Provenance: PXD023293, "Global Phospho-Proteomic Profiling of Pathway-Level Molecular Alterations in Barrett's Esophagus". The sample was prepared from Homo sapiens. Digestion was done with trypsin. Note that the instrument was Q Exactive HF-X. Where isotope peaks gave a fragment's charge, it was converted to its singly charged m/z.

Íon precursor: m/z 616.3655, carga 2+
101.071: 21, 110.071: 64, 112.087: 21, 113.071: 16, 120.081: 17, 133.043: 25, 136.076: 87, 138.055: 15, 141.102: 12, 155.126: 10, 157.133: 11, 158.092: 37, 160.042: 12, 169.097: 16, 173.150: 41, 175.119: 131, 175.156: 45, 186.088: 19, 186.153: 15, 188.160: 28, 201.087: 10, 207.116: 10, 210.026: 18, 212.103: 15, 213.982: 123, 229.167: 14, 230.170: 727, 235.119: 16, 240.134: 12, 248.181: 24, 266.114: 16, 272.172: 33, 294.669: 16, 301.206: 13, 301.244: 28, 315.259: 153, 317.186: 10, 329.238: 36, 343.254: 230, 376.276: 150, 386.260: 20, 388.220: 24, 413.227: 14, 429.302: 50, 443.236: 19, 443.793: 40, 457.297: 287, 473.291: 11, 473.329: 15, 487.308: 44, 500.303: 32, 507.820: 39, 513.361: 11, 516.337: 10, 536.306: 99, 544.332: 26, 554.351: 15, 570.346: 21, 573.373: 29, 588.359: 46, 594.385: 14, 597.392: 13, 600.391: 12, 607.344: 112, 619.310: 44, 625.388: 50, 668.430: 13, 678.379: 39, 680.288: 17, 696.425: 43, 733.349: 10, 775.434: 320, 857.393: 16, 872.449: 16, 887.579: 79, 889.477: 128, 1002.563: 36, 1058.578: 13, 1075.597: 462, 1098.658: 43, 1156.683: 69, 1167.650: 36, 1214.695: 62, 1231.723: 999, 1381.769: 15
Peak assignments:
ion	m/z
precursor	1231.72
tag ion	230.17
y5	775.43
b2	457.30
b1	343.25
a1	315.26
y1	376.28
y6	889.48
y3	607.34
y2	536.31
b4	625.39
a2	429.30
b5	696.43
y4	678.38
C(cam) immonium	133.04
y5 2+	388.22
y6-NH3	872.45
b3	554.35
a5	668.43
a4	597.39
PAA internal	240.13
Candidate: [TMT6plex]-LNPAAC[Carbamidomethyl]K[TMT6plex]
Assignment confidence: near certain, 99%
Mods: a TMT 6/10/11-plex tag on the N-terminus, carbamidomethylation on C6 and a TMT 6/10/11-plex tag on K7; Intensity explained: 60%; Source protein: Acylglycerol kinase, mitochondrial (AGK, Q53H12); Location: 67-73; Species: Homo sapiens; Neutral mass: 1230.716 Da; Order taken from the database: none